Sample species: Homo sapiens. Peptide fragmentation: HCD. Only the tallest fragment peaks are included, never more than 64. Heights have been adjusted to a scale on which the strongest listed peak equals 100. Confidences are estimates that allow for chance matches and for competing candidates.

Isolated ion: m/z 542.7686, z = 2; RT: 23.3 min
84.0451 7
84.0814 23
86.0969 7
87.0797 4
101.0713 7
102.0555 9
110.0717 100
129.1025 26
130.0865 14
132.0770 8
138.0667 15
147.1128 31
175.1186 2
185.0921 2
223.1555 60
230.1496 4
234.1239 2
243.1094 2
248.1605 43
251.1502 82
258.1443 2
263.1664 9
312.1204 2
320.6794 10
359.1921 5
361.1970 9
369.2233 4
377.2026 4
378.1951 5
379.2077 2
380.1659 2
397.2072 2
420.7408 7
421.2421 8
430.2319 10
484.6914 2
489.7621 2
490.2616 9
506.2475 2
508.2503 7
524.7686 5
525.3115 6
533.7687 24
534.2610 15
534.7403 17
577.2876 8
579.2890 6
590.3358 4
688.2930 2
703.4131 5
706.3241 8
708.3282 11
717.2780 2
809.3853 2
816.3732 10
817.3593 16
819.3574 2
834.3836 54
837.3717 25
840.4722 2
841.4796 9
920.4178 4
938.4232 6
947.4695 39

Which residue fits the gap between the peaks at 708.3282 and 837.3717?
With a residue mass of 129.0426, glutamine (Q) with deamidation matches the gap of 129.0435.

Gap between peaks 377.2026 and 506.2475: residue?
The distance between the peaks is 129.0449, which fits the residue mass of glutamate (E), 129.0426.

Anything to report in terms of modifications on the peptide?
Yes, as follows: deamidation on Q7.

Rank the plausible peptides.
{"HLQEAEQ[+0.9840]TK": 0.99}

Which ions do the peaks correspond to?
mz,ion
84.05,imm E-H2O
84.08,imm K-NH3
86.10,imm L/I
101.07,imm Q
102.06,imm E
110.07,imm H
129.10,y1-H2O
130.09,y1-NH3
147.11,y1
223.16,a2
230.15,y2-H2O
248.16,y2
251.15,b2
359.19,y3-H2O
361.20,b3-H2O
377.20,y3
379.21,b3
506.25,y4
508.25,b4
533.77,parent-H2O^2+
577.29,y5
579.29,b5
706.32,y6
708.33,b6
816.37,y7-H2O
817.36,y7-NH3
819.36,b7-H2O
834.38,y7
837.37,b7
920.42,b8-H2O
938.42,b8
947.47,y8

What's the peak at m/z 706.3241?
The peak at m/z 706.3241 is the ion y6, which here means the last 6 residues (EAEQTK), charge 1+.

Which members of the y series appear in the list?
y1, y2, y3, y4, y5, y6, y7 and y8.